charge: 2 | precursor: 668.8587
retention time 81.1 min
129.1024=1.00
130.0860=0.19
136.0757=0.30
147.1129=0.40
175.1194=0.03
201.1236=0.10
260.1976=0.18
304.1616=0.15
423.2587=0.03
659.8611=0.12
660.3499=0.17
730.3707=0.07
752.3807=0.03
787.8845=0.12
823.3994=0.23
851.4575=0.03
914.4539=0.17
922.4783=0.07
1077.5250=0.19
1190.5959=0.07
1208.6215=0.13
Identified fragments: y1 +K at 147.1129, y2 +L at 260.1976, y3 +Y at 423.2587, y6 +AEE at 752.3807, y7 +V at 851.4575, y8 +A at 922.4783, y11 +GTQ at 1208.6215, b9 at 914.4539, b10 +Y at 1077.5250, b11 +L at 1190.5959, y1-H2O at 129.1024, y1-NH3 at 130.0860, precursor-H2O++ at 659.8611, precursor-NH3++ at 660.3499, Imm-Y at 136.0757
Proposed peptide: KGTQAVAEEYLK, 0.99
Molecular formula: C59H97N15O20
Monoisotopic mass: 1335.7034 Da
Precursor error: -0.4 ppm
Organism: Pseudomonas putida
Residues whose order the peaks leave open: G2-Q4, A7-E9

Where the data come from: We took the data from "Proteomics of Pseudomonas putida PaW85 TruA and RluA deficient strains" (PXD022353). Origin (species): Pseudomonas putida KT2440. The sample: strain: PaW85 (KT2440 isogenic); material: whole cells; genotype: wild type; medium: M9 glucose + casamino acids; time: mid-log phase. Enzyme used for proteolysis: trypsin. Spectrometer: LTQ Orbitrap XL.